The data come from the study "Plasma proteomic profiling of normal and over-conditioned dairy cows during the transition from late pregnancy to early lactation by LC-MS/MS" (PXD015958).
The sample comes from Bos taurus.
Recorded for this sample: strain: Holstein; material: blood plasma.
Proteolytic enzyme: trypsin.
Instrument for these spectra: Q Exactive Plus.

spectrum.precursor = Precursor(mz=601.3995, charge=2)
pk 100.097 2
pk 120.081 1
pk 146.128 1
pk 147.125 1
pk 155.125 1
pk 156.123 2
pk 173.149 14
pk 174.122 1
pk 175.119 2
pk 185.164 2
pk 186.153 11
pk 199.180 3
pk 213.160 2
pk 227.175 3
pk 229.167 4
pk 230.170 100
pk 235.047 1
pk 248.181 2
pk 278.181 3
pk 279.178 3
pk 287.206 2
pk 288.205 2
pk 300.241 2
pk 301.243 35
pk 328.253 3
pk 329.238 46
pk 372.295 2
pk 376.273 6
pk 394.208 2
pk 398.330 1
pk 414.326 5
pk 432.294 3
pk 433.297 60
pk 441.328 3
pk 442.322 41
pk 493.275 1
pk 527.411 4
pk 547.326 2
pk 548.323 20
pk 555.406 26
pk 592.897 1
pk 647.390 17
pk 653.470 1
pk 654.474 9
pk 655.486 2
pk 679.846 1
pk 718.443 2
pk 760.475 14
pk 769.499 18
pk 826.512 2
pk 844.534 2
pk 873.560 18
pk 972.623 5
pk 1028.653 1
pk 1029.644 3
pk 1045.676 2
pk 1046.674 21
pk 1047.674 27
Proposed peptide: [+229.1629]-VLLVDGK[+229.1629]
Estimated confidence: 0.99
Calculated mass: 1200.7848 Da
Share of listed intensity explained: 75%
Bonds covered: 6 of 6
Peak identities: {"y1": 376.273, "y2": 433.297, "y3": 548.323, "y4": 647.390, "y5": 760.475, "y6": 873.560, "b1": 329.238, "b2": 442.322, "b3": 555.406, "b4": 654.474, "b5": 769.499, "a1": 301.243, "a2": 414.326, "a3": 527.411, "LV-CO internal": 185.164, "LL-CO internal": 199.180, "LV internal": 213.160, "LL internal": 227.175, "cleaved tag": 230.170}